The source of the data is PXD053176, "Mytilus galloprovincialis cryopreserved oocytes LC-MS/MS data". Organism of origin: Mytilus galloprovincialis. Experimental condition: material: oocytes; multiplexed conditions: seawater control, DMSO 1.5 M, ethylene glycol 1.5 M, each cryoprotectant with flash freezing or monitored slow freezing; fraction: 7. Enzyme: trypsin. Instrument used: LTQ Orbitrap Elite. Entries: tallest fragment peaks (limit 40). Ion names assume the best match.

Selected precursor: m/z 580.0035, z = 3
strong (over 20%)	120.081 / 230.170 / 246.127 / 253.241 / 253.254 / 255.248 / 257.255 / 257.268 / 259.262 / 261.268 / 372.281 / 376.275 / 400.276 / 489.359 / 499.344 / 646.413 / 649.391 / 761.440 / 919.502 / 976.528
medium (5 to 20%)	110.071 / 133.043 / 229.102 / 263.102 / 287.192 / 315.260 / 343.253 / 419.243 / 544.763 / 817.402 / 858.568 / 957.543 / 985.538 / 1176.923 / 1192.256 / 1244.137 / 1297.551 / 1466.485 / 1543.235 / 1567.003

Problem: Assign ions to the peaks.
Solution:
376.275	y1
489.359	y2
649.391	y3
287.192	b1
400.276	b2
499.344	b3
646.413	b4
761.440	b5
919.502	b7
976.528	b8
372.281	a2
263.102	internal-FD
120.081	Imm-F
133.043	Imm-C(cam)
230.170	intact tag

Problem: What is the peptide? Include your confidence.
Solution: [TMT6plex]-GIVFDTGGLC[Carbamidomethyl]IK[TMT6plex]
Match confidence: 99%

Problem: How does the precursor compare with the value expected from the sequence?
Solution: By calculation the m/z is 580.0040, which means an error of -0.8 ppm.